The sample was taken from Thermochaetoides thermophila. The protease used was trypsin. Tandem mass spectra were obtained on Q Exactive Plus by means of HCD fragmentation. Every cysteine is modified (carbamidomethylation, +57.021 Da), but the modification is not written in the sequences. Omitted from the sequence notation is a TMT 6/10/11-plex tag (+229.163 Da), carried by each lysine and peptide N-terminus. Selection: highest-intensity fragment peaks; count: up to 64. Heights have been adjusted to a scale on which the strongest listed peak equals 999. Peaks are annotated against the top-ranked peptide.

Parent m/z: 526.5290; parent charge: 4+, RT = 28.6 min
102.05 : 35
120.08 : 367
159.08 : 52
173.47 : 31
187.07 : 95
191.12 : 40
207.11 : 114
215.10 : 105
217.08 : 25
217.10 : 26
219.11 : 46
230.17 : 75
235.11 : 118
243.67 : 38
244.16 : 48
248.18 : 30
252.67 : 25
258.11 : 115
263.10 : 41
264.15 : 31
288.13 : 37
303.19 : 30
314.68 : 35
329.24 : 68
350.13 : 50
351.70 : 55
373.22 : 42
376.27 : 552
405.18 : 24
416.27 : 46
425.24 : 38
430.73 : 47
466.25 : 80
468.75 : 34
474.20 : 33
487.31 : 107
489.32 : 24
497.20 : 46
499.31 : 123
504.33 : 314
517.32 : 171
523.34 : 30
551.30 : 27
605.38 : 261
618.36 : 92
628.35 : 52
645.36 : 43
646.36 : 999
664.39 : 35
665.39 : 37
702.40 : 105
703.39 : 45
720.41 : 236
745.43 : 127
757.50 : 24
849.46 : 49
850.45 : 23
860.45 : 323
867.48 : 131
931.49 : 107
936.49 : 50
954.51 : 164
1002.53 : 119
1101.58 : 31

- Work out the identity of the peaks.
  [(376.27, "y1 +K"), (504.33, "y2 +Q"), (252.67, "y2++"), (605.38, "y3 +T"), (303.19, "y3++"), (720.41, "y4 +D"), (867.48, "y5 +F"), (954.51, "y6 +S"), (1101.58, "y7 +F"), (329.24, "b1 +V"), (416.27, "b2 +S"), (517.32, "b3 +T"), (646.36, "b4 +E"), (745.43, "b5 +V"), (860.45, "b6 +D"), (931.49, "b7 +A"), (1002.53, "b8 +A"), (487.31, "y2-NH3"), (244.16, "y2-NH3++"), (702.40, "y4-H2O"), (351.70, "y4-H2O++"), (849.46, "y5-H2O"), (850.45, "y5-NH3"), (425.24, "y5-H2O++"), (936.49, "y6-H2O"), (468.75, "y6-H2O++"), (499.31, "b3-H2O"), (628.35, "b4-H2O"), (489.32, "a3"), (618.36, "a4"), (159.08, "internal DA-CO"), (187.07, "internal DA"), (191.12, "internal AF-CO"), (207.11, "internal FS-CO"), (215.10, "internal VD"), (217.08, "internal DT"), (217.10, "internal FS-H2O"), (219.11, "internal AF"), (235.11, "internal FS"), (258.11, "internal DAA"), (263.10, "internal FD"), (350.13, "internal SFD"), (405.18, "internal DAAF"), (497.20, "internal FSFD"), (102.05, "imm E"), (120.08, "imm F"), (230.17, "intact tag")]

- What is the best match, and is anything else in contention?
  VSTEVDAAFSFDTQK (99%)

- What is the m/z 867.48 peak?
  The signal at m/z 867.48 is annotated y5: the last 5 residues (FDTQK), charge 1+.

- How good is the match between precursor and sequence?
  Expected m/z 526.5307; deviation -3.3 ppm.